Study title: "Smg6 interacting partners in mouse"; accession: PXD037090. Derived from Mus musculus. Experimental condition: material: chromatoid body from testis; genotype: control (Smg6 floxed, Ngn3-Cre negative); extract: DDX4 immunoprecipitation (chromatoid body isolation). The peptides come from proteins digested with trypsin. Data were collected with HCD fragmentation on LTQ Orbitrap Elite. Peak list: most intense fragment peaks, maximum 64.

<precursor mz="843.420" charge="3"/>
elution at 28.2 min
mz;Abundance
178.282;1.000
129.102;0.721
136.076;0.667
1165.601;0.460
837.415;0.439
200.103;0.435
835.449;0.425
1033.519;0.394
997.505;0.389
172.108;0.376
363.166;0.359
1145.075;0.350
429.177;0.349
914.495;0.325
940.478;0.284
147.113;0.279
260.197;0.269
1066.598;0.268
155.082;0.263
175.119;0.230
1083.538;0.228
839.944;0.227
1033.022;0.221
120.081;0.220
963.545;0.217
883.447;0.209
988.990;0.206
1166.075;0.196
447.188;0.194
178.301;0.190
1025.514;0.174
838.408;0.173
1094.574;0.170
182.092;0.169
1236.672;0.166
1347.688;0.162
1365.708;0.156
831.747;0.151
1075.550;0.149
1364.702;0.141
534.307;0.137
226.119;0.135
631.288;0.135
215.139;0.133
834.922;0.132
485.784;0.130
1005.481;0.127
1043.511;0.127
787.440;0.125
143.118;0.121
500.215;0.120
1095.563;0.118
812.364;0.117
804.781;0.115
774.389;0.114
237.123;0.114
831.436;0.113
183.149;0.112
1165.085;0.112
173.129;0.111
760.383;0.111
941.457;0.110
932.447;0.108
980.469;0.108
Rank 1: QAYTANNSSQVQAAMKGFEEIIK, almost certain
PTMs: none
Chemical formula: C109H174N30O37S
Calculated monoisotopic mass: 2527.2377 Da
Explained intensity: 55%
Residues the ladder does not order: Q1-A2, S9-V11, G17-I21
Identified fragments:
147.11,y1
260.20,y2
835.45,y7
963.55,y8
1094.57,y9
1236.67,y11
1364.70,y12
839.94,y15(2+)
883.45,y16(2+)
940.48,y17(2+)
997.51,y18(2+)
1033.02,y19(2+)
1083.54,y20(2+)
1165.09,y21(2+)
200.10,b2
363.17,b3
129.10,y1-H2O
1347.69,y12-NH3
831.44,y15-NH3(2+)
988.99,y18-NH3(2+)
182.09,b2-H2O
447.19,b4-NH3
631.29,b6-H2O
838.41,b16-H2O(2+)
172.11,a2
837.42,parent-H2O(3+)
120.08,immonium F
136.08,immonium Y
1033.52,y19(2+) iso1
1365.71,y12 iso1